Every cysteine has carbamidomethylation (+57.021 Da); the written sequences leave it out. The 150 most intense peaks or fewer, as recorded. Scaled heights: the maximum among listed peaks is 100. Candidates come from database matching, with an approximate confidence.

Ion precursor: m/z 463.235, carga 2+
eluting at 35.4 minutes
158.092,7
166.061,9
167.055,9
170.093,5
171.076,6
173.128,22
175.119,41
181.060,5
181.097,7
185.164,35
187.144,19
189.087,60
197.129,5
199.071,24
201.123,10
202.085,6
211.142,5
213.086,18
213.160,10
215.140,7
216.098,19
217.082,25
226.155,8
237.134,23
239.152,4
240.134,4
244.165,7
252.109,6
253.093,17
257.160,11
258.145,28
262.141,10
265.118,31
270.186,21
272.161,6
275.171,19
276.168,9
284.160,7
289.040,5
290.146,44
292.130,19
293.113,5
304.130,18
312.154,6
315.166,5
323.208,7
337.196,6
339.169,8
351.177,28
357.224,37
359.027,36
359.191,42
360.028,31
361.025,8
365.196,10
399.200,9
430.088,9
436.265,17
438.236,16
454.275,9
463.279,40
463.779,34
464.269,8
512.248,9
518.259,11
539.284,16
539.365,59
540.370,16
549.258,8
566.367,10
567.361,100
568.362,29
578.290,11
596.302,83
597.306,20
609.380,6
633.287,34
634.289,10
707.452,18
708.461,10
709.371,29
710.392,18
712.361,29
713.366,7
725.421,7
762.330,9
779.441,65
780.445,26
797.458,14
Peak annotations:
275.171 y2+
438.236 y3+
539.284 y4+
596.302 y5+
217.082 b2+
257.160 y2-H2O+
258.145 y2-NH3+
578.290 y5-H2O+
290.146 y5-NH3++
199.071 b2-H2O+
312.154 b3-H2O+
633.287 b6-H2O+
762.330 b7-NH3+
189.087 a2+
272.161 int. TLG
597.306 y5+ 13C
634.289 b6-H2O+ 13C
Top candidate: DTLGTYQK, probability 0.99
Monoisotopic mass: 924.4553 Da; Bond coverage: 5 of 7; Protein's organism: Pseudomonas aeruginosa; Observed mass: 924.455 Da
Probable co-eluting peptide: SLRPLPDK (2+, m/z 463.28): b2+ 201.123, y2+ 262.141, b3+ 357.224, y3+ 359.191, b4+ 454.275, b5+ 567.361, b7+ 779.441

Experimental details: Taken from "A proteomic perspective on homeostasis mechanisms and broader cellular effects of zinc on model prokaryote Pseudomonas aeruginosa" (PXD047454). The analysed material came from Pseudomonas aeruginosa PAO1. Cleavage enzyme: trypsin. MS used: Q Exactive.